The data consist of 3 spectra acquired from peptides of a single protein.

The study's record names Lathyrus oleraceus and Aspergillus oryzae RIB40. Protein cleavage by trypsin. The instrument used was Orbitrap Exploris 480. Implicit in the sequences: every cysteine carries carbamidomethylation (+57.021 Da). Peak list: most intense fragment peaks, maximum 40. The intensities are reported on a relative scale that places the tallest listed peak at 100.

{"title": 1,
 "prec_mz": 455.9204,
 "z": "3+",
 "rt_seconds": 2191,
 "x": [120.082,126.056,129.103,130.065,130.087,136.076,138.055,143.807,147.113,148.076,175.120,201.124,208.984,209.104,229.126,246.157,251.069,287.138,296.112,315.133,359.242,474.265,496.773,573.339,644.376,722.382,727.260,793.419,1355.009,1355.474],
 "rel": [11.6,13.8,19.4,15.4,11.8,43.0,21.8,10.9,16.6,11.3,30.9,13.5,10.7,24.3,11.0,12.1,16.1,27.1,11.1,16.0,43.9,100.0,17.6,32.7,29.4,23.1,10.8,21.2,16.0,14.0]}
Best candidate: LIHTQEAVDLAR
Confidence: 99%
Peak assignments: y1 at 175.120 | y2-17 at 229.126 | y2 at 246.157 | y3 at 359.242 | y4 at 474.265 | y5 at 573.339 | y6 at 644.376 | b6 at 722.382 | b7 at 793.419

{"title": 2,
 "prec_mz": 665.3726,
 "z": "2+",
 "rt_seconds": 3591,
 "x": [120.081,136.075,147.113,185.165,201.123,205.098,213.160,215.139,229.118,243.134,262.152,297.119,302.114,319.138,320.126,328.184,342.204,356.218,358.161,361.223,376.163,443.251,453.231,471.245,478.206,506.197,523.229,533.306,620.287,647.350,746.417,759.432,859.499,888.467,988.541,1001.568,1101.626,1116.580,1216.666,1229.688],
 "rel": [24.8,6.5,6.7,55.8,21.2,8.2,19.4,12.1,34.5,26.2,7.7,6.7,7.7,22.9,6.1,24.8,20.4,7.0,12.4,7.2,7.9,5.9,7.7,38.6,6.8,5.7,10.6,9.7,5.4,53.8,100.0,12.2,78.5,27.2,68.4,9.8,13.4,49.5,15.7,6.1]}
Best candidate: LDIEIVNTAVSR
Confidence: 99%
Peak assignments: internal IV-28 at 185.165 | a2 at 201.123 | internal IV at 213.160 | internal IE-28 at 215.139 | b2 at 229.118 | internal IE at 243.134 | y2 at 262.152 | b3 at 342.204 | internal IEI at 356.218 | internal DIE at 358.161 | y3 at 361.223 | a4 at 443.251 | b4-18 at 453.231 | b4 at 471.245 | y5 at 533.306 | y6 at 647.350 | y7 at 746.417 | y8 at 859.499 | y9 at 988.541 | y10 at 1101.626 | y11 at 1216.666

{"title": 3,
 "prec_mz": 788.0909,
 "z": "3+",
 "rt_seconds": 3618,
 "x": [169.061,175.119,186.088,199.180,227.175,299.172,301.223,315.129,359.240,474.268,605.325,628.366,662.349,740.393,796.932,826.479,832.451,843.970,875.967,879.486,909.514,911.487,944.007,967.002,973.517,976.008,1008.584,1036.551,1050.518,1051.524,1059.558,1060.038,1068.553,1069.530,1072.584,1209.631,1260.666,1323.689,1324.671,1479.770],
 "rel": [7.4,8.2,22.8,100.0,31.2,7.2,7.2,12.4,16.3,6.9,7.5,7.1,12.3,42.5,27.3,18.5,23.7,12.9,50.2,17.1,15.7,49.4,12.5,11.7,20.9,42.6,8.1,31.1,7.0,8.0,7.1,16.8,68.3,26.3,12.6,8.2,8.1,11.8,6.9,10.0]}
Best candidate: LIGQEASALGVNHVM[Oxidation]GPVVDLAR
Confidence: 99%
Peak assignments: y1 at 175.119 | internal GQ at 186.088 | a2 at 199.180 | b2 at 227.175 | internal IGQ at 299.172 | internal GQE at 315.129 | y3 at 359.240 | y4 at 474.268 | y11^2 at 605.325 | y12^2 at 662.349 | y14^2 at 740.393 | y15^2 at 796.932 | y8 at 826.479 | y16^2 at 832.451 | y17-64^2 at 843.970 | y17^2 at 875.967 | y18-64^2 at 879.486 | y9-64 at 909.514 | y18^2 at 911.487 | y19-64^2 at 944.007 | y19-18^2 at 967.002 | y9 at 973.517 | y19^2 at 976.008 | y10-64 at 1008.584 | y21-64^2 at 1036.551 | y21-17^2 at 1060.038 | y21^2 at 1068.553 | y10 at 1072.584 | y11 at 1209.631 | y12 at 1323.689 | y14 at 1479.770

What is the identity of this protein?
beta-glucosidase (AO090701000274, Q2U8V9, Aspergillus oryzae).

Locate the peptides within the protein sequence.
LIGQEASALGVNHVMGPVVDLAR (159-181), LDIEIVNTAVSR (356-367), LIHTQEAVDLAR (393-404).

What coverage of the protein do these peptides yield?
Sequence coverage: 47/779 residues, 6%.